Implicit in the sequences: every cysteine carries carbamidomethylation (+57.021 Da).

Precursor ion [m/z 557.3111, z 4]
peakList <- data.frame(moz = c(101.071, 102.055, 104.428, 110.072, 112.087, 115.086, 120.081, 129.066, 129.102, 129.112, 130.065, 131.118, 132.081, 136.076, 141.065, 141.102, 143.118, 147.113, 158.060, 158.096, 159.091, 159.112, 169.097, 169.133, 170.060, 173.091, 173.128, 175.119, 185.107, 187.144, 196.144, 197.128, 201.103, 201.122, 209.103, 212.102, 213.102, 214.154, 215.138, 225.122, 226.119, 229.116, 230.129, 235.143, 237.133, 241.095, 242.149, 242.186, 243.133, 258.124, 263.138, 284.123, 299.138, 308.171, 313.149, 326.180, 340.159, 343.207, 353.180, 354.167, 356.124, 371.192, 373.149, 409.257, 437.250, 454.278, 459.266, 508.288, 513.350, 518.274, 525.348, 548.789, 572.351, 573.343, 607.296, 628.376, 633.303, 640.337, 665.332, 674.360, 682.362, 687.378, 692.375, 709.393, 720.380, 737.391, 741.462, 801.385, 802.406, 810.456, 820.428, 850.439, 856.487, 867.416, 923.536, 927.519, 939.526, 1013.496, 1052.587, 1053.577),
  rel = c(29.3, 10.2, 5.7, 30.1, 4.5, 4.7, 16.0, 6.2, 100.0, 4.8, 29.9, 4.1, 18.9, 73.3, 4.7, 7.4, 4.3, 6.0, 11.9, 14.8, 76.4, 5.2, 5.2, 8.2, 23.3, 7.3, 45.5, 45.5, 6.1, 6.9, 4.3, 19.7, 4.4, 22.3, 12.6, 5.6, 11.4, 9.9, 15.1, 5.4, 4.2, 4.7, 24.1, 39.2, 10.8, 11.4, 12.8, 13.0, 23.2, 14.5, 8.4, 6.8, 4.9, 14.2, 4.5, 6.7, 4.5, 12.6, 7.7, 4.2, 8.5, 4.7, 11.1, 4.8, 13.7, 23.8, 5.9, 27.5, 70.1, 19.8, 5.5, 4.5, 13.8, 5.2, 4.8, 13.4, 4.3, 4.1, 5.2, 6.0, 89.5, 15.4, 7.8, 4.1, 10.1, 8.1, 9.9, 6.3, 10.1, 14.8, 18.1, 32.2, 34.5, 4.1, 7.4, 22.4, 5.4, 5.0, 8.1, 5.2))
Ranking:
- TVVHAPSQLQIELKPNQPAR	90%
Chemical formula: C98H164N30O29
Monoisotopic mass: 2225.2280 Da
Intensity explained: 31%
Bond coverage: 11 of 19
From protein: N-acetyltransferase YedL (L490_4259, A0ABR4RIH7)
Residues: 62-81
Order taken from the database: T1-V2, V3-H4, P6-S7, L9-I11, P15-Q17, P18-A19
Annotated peaks:
| m/z | ion |
|---|---|
| 101.071 | Imm-Q |
| 102.055 | Imm-E |
| 110.072 | Imm-H |
| 112.087 | Imm-R-17 |
| 129.112 | Imm-R |
| 173.128 | a2 |
| 175.119 | y1 |
| 201.122 | b2 |
| 308.171 | internal-VHA |
| 313.149 | internal-PSQ |
| 326.180 | y3-17 |
| 340.159 | internal-PNQ |
| 343.207 | y3 |
| 353.180 | internal-QIE-18 |
| 371.192 | internal-QIE |
| 409.257 | a4 |
| 437.250 | b4 |
| 508.288 | b5 |
| 518.274 | y9-17(2+) |
| 665.332 | y6-17 |
| 674.360 | b7-18 |
| 682.362 | y6 |
| 692.375 | b7 |
| 802.406 | b8-18 |
| 810.456 | y7 |
| 820.428 | b8 |
| 923.536 | y8 |
| 1052.587 | y9 |
Looks chimeric with: WADLDPLKR, 2+, precursor 557.31. Ions: b2 258.124, b3 373.149, y4 513.350, y5 628.376, y6 741.462, y7 856.487, y8 927.519

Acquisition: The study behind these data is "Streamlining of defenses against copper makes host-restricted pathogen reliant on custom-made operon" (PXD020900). Species sampled: Bordetella bronchiseptica. The sample: material: cells; medium: Stainer-Scholte medium. The protein sample was treated with trypsin for digestion. The mass spectrometer used for acquisition was Q Exactive.